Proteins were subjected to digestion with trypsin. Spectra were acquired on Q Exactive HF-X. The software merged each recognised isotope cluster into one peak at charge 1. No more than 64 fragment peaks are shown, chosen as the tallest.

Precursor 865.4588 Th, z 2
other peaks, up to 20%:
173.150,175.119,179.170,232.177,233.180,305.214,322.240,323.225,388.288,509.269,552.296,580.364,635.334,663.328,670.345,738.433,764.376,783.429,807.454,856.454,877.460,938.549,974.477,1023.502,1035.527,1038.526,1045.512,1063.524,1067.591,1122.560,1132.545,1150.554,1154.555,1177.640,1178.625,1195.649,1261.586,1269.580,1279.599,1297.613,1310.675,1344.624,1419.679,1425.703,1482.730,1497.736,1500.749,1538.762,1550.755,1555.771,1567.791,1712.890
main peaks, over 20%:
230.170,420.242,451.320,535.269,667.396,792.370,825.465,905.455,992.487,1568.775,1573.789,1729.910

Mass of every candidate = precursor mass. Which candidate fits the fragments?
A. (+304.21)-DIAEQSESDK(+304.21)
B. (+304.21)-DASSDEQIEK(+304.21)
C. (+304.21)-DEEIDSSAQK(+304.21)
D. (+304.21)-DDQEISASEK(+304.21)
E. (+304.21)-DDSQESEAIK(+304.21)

(D)
Matched b and y ions per candidate: 4 for A, 6 for B, 4 for C, 18 for D and 6 for E.

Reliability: 99%
Labelled peaks:
305.214 → intact tag
420.242 → b1
451.320 → y1
535.269 → b2
580.364 → y2
635.334 → a3
663.328 → b3
667.396 → y3
738.433 → y4
764.376 → a4
792.370 → b4
807.454 → y5-H2O
825.465 → y5
856.454 → parent-H2O++
877.460 → a5
905.455 → b5
938.549 → y6
974.477 → b6-H2O
992.487 → b6
1035.527 → a7
1045.512 → b7-H2O
1063.524 → b7
1067.591 → y7
1122.560 → a8
1132.545 → b8-H2O
1150.554 → b8
1177.640 → y8-H2O
1178.625 → y8-NH3
1195.649 → y8
1261.586 → b9-H2O
1279.599 → b9
1310.675 → y9
1729.910 → parent